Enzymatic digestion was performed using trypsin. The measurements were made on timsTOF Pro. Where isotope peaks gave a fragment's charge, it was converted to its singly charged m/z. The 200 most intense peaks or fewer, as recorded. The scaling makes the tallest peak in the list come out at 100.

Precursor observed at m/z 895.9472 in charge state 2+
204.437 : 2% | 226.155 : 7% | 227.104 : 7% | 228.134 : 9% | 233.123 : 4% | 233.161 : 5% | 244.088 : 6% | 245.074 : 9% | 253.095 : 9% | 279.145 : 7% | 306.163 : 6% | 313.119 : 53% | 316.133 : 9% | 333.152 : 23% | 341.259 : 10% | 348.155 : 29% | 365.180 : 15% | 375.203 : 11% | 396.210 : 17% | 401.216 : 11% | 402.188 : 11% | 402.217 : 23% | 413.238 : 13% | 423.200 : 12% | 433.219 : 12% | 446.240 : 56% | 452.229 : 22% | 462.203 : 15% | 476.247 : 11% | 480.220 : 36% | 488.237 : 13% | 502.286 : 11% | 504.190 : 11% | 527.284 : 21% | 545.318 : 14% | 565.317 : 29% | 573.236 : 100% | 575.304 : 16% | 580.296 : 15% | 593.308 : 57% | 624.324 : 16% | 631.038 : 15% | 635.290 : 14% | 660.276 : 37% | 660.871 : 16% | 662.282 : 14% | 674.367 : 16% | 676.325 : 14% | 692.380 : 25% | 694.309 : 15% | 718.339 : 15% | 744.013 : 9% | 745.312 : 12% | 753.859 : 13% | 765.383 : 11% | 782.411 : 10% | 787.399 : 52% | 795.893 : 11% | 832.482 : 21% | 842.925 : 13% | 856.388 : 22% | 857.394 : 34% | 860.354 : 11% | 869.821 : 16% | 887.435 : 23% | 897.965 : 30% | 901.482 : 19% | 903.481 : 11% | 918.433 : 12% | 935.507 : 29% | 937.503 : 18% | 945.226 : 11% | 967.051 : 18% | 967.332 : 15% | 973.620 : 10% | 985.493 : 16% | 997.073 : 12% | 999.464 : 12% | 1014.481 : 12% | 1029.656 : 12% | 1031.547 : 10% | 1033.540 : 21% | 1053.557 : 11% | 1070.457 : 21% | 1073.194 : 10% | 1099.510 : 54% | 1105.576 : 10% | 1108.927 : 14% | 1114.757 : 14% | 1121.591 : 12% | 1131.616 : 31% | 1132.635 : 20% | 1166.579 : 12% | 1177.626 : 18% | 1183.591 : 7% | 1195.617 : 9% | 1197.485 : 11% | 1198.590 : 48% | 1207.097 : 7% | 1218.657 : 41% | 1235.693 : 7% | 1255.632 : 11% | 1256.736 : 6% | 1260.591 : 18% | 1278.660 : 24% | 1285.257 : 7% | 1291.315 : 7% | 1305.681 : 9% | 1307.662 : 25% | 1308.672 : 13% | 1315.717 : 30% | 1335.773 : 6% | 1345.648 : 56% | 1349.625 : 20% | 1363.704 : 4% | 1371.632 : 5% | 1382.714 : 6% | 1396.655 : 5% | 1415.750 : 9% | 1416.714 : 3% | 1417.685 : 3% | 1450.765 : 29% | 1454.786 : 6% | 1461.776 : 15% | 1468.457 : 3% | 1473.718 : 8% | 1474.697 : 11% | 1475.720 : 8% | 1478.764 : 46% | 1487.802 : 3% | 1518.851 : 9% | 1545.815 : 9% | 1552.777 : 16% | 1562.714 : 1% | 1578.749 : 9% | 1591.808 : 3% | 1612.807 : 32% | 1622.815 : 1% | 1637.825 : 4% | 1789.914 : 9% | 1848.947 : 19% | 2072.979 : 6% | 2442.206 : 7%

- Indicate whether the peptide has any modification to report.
  No, nothing to report.

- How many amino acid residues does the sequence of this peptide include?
  16 residues.

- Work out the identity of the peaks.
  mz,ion
313.119,y2
573.236,y4
660.276,y5
856.388,y7
1099.510,y9
1198.590,y10
1345.648,y11
1416.714,y12
1473.718,y13
375.203,b4
446.240,b5
593.308,b6
692.380,b7
935.507,b9
1131.616,b11
1218.657,b12
1315.717,b13
1478.764,b14
575.304,b6-H2O
674.367,b7-H2O
1591.808,b15-H2O
565.317,a6
1450.765,a14
887.435,precursor-NH3 2+
348.155,int(SPY)
423.200,int(FGAF)

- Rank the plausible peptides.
  IGFGAFVDKPVSPYMY
Confidence in the match: 0.99

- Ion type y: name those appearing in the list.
  y2, y4, y5, y7, y9, y10, y11, y12 and y13.

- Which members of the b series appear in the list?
  b4, b5, b6, b7, b9, b11, b12, b13 and b14.

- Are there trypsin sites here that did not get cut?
  Zero.

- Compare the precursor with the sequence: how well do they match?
  Compared with the calculated m/z (895.9447), the error amounts to +2.7 ppm.